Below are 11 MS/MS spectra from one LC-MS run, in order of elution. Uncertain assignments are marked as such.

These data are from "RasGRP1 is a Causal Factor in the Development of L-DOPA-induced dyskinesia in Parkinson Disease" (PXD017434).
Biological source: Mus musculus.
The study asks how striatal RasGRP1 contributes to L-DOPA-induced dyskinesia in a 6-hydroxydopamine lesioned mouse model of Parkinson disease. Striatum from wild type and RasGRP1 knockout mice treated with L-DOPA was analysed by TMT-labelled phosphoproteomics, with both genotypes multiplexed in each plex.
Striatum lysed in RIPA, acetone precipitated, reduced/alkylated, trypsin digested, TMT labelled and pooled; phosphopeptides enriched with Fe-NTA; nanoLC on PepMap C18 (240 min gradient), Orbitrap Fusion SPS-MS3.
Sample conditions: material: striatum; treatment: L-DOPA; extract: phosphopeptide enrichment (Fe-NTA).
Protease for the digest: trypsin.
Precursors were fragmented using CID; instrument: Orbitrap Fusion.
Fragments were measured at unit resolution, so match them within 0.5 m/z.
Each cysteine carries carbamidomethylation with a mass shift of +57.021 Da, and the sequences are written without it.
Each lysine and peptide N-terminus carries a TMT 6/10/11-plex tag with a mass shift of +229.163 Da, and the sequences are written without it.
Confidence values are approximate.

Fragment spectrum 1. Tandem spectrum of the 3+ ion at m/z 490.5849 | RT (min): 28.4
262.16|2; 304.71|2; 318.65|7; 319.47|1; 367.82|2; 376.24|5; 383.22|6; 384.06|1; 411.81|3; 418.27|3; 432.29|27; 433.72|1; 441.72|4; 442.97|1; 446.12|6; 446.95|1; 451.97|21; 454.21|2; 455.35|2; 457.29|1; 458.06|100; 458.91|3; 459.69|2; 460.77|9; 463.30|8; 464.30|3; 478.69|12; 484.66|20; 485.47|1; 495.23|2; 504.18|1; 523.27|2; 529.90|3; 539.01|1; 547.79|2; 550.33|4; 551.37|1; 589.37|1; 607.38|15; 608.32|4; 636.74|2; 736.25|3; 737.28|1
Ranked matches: {"SHS(ph)LEGSSK": 0.85, "S(ph)HSLEGSSK": 0.10}
The site of the modification is ambiguous.
Peak identities under the best match:
* 318.65 = b(4)-H3PO4(2+)
* 376.24 = y(1)
* 383.22 = b(5)-H3PO4(2+)
* 411.81 = b(6)-H3PO4(2+)
* 432.29 = b(5)(2+)
* 451.97 = b(6)-H2O(2+)
* 458.06 = parent-H3PO4(3+)
* 460.77 = b(6)(2+)
* 463.30 = y(2)
* 464.30 = y(2) 13C
* 484.66 = parent-H2O(3+)
* 523.27 = b(3)-H3PO4
* 550.33 = y(3)
* 551.37 = y(3) 13C
* 607.38 = y(4)
* 608.32 = y(4) 13C
* 736.25 = y(5)
* 737.28 = y(5) 13C

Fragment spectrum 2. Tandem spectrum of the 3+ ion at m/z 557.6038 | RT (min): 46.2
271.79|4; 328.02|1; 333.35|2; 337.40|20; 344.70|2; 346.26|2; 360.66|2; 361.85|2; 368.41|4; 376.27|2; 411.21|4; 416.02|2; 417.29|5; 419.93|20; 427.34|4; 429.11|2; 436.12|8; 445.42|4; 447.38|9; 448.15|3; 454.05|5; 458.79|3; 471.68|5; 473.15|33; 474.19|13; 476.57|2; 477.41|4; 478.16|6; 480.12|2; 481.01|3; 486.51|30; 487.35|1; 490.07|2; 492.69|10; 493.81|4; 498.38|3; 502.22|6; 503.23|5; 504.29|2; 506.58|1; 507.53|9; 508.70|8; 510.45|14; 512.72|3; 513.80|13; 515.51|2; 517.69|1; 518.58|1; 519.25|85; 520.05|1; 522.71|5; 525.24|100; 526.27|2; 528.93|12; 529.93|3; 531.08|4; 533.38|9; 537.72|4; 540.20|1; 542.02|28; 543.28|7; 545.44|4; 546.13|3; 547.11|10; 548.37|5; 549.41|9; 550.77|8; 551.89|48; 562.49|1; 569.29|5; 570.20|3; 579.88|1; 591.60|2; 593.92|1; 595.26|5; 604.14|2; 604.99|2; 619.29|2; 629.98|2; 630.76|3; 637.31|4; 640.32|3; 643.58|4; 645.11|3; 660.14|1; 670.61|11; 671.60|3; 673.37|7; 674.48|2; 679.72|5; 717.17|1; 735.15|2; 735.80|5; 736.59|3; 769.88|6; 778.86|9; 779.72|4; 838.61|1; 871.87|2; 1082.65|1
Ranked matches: {"THTPS(ph)PTS(ph)PK": 0.95}
Peak identities:
* 368.41 = b(5)-H3PO4(2+)
* 376.27 = y(1)
* 419.93 = y(5)(2+)
* 473.15 = y(2)
* 474.19 = y(2) 13C
* 507.53 = b(7)-H2O(2+)
* 525.24 = parent-H3PO4(3+)
* 550.77 = b(8)-H3PO4(2+)
* 569.29 = b(3)
* 570.20 = b(3) 13C
* 640.32 = y(3)
* 670.61 = y(9)(2+)

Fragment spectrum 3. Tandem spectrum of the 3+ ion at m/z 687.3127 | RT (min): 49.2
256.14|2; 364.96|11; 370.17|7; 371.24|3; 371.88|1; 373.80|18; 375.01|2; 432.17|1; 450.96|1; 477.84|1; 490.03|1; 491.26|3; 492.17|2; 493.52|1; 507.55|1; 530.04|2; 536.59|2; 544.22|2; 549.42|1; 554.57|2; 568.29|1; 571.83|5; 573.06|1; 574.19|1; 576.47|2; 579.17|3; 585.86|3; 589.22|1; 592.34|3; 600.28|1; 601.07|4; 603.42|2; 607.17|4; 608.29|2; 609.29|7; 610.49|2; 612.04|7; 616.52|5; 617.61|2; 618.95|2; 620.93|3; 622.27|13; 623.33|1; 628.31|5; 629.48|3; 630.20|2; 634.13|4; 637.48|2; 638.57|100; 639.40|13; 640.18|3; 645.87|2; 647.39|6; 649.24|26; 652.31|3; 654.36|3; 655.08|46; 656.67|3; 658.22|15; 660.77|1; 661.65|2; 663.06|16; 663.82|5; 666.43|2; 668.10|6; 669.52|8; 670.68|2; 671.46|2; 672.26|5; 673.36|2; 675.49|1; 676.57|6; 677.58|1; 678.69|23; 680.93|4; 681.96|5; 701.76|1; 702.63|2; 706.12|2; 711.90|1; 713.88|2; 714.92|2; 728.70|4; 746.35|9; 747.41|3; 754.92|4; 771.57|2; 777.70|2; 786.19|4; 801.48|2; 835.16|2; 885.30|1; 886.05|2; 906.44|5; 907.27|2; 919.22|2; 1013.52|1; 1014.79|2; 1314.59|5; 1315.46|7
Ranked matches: {"SSS(ph)AENQEGDPGTDK": 0.40, "SS(ph)SAENQEGDPGTDK": 0.35, "S(ph)SSAENQEGDPGTDK": 0.15}
The site of the modification is ambiguous.
Peak identities under the best match:
* 373.80 = y(5)(2+)
* 491.26 = y(2)
* 571.83 = b(8)(2+)
* 592.34 = y(3)
* 649.24 = y(4)
* 655.08 = parent-H3PO4(3+)
* 658.22 = b(10)(2+)
* 746.35 = y(5)
* 747.41 = y(5) 13C
* 1314.59 = b(10)

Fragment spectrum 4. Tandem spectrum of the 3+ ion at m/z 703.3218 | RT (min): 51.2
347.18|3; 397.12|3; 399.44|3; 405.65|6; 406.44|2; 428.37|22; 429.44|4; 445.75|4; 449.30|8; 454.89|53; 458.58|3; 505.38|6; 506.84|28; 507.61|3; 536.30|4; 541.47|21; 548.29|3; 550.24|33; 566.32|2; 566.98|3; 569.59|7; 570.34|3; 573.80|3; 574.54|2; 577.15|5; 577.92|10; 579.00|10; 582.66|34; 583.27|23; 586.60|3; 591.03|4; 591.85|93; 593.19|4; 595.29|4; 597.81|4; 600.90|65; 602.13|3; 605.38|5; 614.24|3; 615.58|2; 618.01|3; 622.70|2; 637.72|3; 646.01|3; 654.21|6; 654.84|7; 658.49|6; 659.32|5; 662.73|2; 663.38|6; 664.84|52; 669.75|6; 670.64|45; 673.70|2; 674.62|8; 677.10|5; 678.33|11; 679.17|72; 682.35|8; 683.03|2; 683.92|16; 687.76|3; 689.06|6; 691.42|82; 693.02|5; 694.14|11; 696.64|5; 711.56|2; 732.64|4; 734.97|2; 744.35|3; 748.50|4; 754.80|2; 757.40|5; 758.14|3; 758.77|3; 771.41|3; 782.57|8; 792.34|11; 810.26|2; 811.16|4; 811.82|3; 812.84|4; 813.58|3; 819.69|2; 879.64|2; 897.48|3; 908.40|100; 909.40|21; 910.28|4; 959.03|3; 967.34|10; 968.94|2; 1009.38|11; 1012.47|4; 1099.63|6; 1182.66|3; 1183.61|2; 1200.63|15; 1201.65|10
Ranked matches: {"HGSLSADDSTPDTS(ph)PGVR": 0.98}
Peak identities:
* 428.37 = y(4)
* 429.44 = y(4) 13C
* 449.30 = b(7)(2+)
* 454.89 = y(8)(2+)
* 506.84 = b(8)(2+)
* 541.47 = b(9)-H2O(2+)
* 550.24 = b(9)(2+)
* 591.85 = b(10)-H2O(2+)
* 595.29 = y(5)
* 600.90 = b(10)(2+)
* 670.64 = parent-H3PO4(3+)
* 678.33 = y(6)-H2O
* 694.14 = y(14)-H3PO4(2+)
* 711.56 = b(5)
* 782.57 = b(6)
* 792.34 = b(14)-H3PO4(2+)
* 897.48 = b(7)
* 908.40 = y(8)
* 909.40 = y(8) 13C
* 967.34 = b(17)(2+)
* 1009.38 = y(9)
* 1012.47 = b(8)
* 1099.63 = b(9)
* 1200.63 = b(10)
* 1201.65 = b(10) 13C

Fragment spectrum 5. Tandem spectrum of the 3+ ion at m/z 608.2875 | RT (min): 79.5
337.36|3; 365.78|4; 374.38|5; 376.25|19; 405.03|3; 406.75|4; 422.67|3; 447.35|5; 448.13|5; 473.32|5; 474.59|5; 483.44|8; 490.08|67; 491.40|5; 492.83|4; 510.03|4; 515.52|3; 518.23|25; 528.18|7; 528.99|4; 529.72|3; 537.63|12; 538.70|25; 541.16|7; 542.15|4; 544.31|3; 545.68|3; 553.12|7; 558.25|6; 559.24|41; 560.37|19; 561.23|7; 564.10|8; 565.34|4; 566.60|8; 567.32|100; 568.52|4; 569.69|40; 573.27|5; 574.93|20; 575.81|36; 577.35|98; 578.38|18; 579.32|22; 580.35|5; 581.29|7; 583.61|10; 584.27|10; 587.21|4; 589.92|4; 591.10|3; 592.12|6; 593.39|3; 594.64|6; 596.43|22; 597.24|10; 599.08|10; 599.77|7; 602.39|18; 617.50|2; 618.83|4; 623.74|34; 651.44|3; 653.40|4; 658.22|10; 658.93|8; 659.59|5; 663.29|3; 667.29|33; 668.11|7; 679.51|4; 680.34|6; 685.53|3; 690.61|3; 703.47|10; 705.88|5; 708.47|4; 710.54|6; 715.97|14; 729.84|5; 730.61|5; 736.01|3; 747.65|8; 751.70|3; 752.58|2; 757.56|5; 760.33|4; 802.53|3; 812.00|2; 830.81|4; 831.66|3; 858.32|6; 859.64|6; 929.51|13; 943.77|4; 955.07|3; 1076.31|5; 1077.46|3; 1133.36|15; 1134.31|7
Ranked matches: {"SQS(ph)MDAM(ox)GLSNK": 0.80, "S(ph)QSMDAM(ox)GLSNK": 0.15}
The site of the modification is ambiguous.
Peak identities under the best match:
* 376.25 = y(1)
* 483.44 = y(7)(2+)
* 490.08 = b(7)-H3PO4(2+) or y(2)
* 518.23 = b(8)-H3PO4(2+)
* 538.70 = b(7)(2+)
* 567.32 = b(8)(2+)
* 574.93 = b(9)-H3PO4(2+)
* 575.81 = parent-H3PO4(3+)
* 577.35 = y(3)
* 578.38 = y(3) 13C
* 584.27 = a(3)
* 602.39 = parent-H2O(3+)
* 623.74 = b(9)(2+)
* 658.22 = b(10)-H2O(2+)
* 667.29 = b(10)(2+)
* 760.33 = b(5)-H3PO4
* 858.32 = b(5)
* 1076.31 = b(7)
* 1077.46 = b(7) 13C
* 1133.36 = b(8)
* 1134.31 = b(8) 13C

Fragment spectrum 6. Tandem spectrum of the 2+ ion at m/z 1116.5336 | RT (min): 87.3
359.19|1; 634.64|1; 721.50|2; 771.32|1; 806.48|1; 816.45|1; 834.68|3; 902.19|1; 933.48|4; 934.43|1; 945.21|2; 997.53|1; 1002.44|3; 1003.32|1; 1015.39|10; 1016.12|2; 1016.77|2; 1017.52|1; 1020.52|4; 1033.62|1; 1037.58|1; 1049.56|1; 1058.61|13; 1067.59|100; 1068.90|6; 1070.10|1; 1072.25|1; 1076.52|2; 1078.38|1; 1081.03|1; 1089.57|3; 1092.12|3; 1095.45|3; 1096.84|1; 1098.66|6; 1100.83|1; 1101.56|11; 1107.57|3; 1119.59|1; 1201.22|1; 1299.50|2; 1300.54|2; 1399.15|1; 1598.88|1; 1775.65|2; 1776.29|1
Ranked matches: {"TSSESIVSVPASSTSGS(ph)PSR": 0.80, "TSSESIVSVPASSTS(ph)GSPSR": 0.10, "TSSESIVSVPASST(ph)SGSPSR": 0.05}
The site of the modification is ambiguous.
Peak identities under the best match:
* 721.50 = b(5)
* 771.32 = y(7)
* 834.68 = b(6)
* 933.48 = b(7)
* 934.43 = b(7) 13C
* 1002.44 = b(8)-H2O
* 1003.32 = b(8)-H2O 13C
* 1015.39 = y(11)-H3PO4
* 1020.52 = b(8)
* 1067.59 = parent-H3PO4(2+)
* 1095.45 = y(11)-H2O
* 1101.56 = b(9)-H2O
* 1107.57 = parent-H2O(2+)
* 1299.50 = y(13)

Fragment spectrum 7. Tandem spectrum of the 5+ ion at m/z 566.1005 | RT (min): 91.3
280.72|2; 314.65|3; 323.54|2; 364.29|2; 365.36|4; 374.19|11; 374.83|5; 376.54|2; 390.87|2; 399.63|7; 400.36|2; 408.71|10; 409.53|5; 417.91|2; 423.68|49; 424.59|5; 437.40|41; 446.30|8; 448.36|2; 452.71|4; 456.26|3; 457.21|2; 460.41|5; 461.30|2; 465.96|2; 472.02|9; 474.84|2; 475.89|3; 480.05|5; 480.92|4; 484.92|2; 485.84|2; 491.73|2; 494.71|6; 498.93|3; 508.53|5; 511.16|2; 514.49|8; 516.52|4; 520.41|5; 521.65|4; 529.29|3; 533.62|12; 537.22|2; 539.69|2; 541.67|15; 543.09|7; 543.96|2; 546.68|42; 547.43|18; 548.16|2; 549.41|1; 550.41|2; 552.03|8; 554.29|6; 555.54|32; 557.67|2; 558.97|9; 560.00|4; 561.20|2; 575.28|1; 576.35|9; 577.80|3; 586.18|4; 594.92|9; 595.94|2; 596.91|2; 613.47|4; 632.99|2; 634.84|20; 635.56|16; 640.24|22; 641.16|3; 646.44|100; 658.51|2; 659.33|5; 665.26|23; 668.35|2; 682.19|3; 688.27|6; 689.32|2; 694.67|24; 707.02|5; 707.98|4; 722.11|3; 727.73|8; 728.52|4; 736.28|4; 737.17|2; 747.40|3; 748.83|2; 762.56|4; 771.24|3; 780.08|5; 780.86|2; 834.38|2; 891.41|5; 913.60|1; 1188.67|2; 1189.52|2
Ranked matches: {"TESVTSGPLSPEGSPSKS(ph)PSK": 0.55, "TESVTSGPLSPEGSPSKSPS(ph)K": 0.40}
The site of the modification is ambiguous.
Peak identities under the best match:
* 446.30 = y(2)-NH3 or b(7)(2+)
* 460.41 = b(2)
* 546.68 = parent-H3PO4(5+)
* 547.43 = b(3)
* 576.35 = y(12)(3+)
* 594.92 = b(10)(2+)
* 646.44 = b(4)
* 665.26 = y(15)(3+)
* 747.40 = b(5)
* 1188.67 = b(10)

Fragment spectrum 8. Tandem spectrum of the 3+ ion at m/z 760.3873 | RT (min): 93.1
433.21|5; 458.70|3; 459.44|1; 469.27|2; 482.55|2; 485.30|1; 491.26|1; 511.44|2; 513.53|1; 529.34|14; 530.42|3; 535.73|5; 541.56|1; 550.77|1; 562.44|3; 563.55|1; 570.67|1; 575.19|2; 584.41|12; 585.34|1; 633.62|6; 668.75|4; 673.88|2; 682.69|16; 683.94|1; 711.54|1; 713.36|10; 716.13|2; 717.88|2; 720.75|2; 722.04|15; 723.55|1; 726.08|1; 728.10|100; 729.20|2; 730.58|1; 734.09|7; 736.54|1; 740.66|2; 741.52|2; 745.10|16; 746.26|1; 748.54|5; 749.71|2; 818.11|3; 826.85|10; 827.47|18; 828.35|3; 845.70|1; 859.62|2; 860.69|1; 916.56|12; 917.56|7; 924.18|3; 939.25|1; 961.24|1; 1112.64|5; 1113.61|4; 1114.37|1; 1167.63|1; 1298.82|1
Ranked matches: {"ETS(ph)PTRGEPVPAWEGK": 0.85, "ET(ph)SPTRGEPVPAWEGK": 0.10}
The site of the modification is ambiguous.
Peak identities under the best match:
* 433.21 = y(2)
* 458.70 = y(6)(2+)
* 529.34 = b(3)-H3PO4
* 530.42 = b(3)-H3PO4 13C
* 535.73 = b(8)-H3PO4(2+)
* 562.44 = y(3)
* 563.55 = y(3) 13C
* 584.41 = b(8)(2+)
* 633.62 = b(10)-H3PO4(2+)
* 682.69 = b(10)(2+)
* 722.04 = b(11)-H2O(2+)
* 748.54 = y(4)
* 749.71 = y(4) 13C
* 818.11 = y(13)-H2O(2+)
* 826.85 = y(13)(2+)
* 916.56 = y(6)
* 917.56 = y(6) 13C
* 924.18 = b(14)(2+)
* 1112.64 = y(8)

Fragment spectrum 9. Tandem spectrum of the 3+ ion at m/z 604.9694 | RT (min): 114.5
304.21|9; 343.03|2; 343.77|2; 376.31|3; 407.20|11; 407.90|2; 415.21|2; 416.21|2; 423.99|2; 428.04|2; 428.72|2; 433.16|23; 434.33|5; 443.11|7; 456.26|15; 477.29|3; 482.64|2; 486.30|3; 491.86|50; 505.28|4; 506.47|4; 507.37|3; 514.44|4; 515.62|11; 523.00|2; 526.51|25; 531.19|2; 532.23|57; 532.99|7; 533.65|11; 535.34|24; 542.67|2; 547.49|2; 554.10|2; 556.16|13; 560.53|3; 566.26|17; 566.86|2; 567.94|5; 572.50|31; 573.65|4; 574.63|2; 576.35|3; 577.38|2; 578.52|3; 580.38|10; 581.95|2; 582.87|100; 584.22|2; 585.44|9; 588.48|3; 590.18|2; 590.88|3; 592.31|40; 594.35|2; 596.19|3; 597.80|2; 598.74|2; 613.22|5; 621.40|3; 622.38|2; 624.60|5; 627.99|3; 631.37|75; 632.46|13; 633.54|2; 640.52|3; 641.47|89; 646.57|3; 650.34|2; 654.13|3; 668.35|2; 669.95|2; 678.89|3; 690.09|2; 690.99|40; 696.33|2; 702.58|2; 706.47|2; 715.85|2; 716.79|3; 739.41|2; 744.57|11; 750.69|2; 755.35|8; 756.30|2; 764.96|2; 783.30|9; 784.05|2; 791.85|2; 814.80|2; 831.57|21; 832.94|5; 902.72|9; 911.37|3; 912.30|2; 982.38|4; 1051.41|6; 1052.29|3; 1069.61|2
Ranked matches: {"SGS(ph)IEQASLVVEER": 0.55, "S(ph)GSIEQASLVVEER": 0.40}
The site of the modification is ambiguous.
Peak identities under the best match:
* 304.21 = y(2)
* 407.20 = y(7)-H2O(2+) or b(6)-H3PO4(2+)
* 433.16 = y(3)
* 434.33 = y(3) 13C
* 456.26 = b(6)(2+)
* 491.86 = b(7)(2+)
* 515.62 = y(9)(2+)
* 526.51 = b(8)-H2O(2+)
* 532.23 = y(4)
* 535.34 = b(8)(2+)
* 572.50 = parent-H3PO4(3+)
* 580.38 = y(10)(2+)
* 582.87 = b(9)-H2O(2+)
* 631.37 = y(5)
* 632.46 = y(5) 13C
* 641.47 = b(10)(2+)
* 690.99 = b(11)(2+)
* 744.57 = y(6)
* 755.35 = b(12)(2+) or a(5)
* 783.30 = b(5)
* 831.57 = y(7)
* 902.72 = y(8)
* 911.37 = b(6)
* 912.30 = b(6) 13C
* 982.38 = b(7)

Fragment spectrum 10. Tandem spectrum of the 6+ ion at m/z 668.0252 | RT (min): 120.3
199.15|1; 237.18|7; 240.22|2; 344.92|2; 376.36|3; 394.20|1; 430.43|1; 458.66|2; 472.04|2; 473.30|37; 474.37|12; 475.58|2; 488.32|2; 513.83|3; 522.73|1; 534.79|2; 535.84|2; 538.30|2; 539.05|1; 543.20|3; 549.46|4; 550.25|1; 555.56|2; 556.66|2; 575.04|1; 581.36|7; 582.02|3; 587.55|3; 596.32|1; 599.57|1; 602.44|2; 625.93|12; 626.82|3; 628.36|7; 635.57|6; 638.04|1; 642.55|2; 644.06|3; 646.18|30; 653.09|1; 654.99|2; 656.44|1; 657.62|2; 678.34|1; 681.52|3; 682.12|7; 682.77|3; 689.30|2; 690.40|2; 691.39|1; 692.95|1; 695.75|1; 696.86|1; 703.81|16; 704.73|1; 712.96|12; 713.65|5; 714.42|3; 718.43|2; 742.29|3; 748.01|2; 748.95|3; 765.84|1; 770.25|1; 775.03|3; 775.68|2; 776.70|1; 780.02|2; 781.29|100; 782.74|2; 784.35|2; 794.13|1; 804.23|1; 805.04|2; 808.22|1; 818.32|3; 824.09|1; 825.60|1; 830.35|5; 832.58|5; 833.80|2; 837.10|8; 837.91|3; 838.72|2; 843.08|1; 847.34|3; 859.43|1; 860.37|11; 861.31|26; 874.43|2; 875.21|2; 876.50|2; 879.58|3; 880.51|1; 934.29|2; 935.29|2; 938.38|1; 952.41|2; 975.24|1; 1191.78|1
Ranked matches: {"ADPVLLNNHSNLKPAPTVPAAPSS(ph)PDATSEPK": 0.80, "ADPVLLNNHSNLKPAPTVPAAPS(ph)SPDATSEPK": 0.15}
The site of the modification is ambiguous.
Peak identities under the best match:
* 237.18 = y(2)(2+)
* 376.36 = y(1)
* 473.30 = y(2)
* 474.37 = y(2) 13C
* 646.18 = b(10)(2+)
* 689.30 = y(4)
* 703.81 = y(11)-H2O(2+)
* 712.96 = y(11)(2+)
* 832.58 = y(14)(2+)
* 861.31 = y(6)

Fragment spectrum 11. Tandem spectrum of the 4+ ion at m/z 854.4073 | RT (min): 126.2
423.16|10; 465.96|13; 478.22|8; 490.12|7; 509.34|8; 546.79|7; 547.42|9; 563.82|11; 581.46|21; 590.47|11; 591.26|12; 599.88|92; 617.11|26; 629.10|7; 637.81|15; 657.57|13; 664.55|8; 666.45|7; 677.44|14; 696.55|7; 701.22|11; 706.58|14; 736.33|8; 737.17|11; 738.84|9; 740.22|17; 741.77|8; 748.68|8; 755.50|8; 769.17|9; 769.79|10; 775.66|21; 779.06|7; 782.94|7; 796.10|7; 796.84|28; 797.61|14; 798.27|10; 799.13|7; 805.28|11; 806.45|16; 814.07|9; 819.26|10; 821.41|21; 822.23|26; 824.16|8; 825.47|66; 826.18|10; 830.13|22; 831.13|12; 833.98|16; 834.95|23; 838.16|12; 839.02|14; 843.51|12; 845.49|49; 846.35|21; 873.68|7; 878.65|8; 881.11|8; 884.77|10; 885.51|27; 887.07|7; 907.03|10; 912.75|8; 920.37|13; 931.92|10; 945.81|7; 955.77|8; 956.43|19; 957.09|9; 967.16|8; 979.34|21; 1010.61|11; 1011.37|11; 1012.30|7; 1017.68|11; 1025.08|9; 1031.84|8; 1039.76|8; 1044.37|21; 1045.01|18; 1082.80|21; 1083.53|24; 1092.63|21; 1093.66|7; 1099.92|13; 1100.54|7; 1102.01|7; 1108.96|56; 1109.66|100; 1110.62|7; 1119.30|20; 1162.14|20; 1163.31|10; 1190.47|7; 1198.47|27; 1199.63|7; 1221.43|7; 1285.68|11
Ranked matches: {"FTIDSDAISASS(ph)PEKEPQQPAGGGDTDR": 0.75, "FTIDSDAISAS(ph)SPEKEPQQPAGGGDTDR": 0.15, "FTIDSDAIS(ph)ASSPEKEPQQPAGGGDTDR": 0.10}
The site of the modification is ambiguous.
Peak identities under the best match:
* 478.22 = b(2)
* 591.26 = b(3)
* 599.88 = y(12)(2+)
* 677.44 = y(7)
* 830.13 = parent-H3PO4(4+)
* 845.49 = y(9)
* 846.35 = y(9) 13C
* 956.43 = y(10)-NH3 or y(16)(2+)
* 979.34 = b(7)
* 1039.76 = y(17)(2+)
* 1092.63 = b(8)
* 1093.66 = b(8) 13C
* 1108.96 = b(16)(2+) or b(17)-H3PO4(2+)
* 1162.14 = y(20)(2+)
* 1198.47 = y(12)
* 1199.63 = y(12) 13C